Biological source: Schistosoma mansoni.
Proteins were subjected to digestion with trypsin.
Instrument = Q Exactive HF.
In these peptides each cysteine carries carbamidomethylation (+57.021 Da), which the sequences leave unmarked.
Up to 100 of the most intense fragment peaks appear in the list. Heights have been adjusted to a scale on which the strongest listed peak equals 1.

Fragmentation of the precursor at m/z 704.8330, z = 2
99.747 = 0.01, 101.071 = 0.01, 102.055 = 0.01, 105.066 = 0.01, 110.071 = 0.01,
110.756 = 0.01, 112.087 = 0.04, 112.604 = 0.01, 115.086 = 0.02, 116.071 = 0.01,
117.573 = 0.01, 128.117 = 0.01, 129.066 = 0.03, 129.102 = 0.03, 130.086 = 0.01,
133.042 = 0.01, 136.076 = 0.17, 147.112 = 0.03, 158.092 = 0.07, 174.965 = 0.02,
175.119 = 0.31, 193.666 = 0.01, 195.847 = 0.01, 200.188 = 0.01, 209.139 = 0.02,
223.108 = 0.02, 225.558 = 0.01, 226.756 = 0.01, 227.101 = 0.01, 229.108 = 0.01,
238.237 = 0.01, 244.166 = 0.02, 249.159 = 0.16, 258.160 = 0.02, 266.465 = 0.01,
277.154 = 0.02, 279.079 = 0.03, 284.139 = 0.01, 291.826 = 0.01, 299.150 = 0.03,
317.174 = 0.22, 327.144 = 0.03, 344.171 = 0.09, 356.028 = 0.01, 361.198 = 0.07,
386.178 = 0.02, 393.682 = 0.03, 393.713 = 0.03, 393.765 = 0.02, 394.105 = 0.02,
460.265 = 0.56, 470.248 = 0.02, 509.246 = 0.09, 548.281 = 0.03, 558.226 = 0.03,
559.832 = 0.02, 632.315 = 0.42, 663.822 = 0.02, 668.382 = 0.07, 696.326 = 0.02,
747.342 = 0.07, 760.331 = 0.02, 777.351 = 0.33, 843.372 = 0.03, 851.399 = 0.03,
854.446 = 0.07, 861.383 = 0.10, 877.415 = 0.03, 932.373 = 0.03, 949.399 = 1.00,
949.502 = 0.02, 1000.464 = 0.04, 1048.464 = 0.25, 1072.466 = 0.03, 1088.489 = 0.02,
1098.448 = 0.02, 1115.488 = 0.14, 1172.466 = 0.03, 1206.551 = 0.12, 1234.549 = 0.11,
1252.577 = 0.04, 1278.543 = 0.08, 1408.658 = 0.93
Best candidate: LYDRNDGDVWR (very strong, 99%)
PTMs: none | Theoretical neutral mass: 1407.6531 Da | Precursor mass error: -1.2 ppm | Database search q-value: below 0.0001 | Measured neutral mass: 1407.651 Da
Ions assigned: y1 = 175.12 | y2 = 361.20 | y3 = 460.27 | y5 = 632.32 | y6 = 747.34 | y7 = 861.38 | y8++ = 509.25 | b2 = 277.15 | b4 = 548.28 | b6 = 777.35 | b8 = 949.40 | b9 = 1048.46 | b10 = 1234.55 | y1-NH3 = 158.09 | y2-NH3 = 344.17 | y7-H2O = 843.37 | y8-NH3 = 1000.46 | y9-NH3 = 1115.49 | y10-NH3 = 1278.54 | b6-NH3 = 760.33 | b8-NH3 = 932.37 | a2 = 249.16 | a10 = 1206.55 | parent = 1408.66 | internal DRN = 386.18 | immonium R-NH3 = 112.09 | immonium Y = 136.08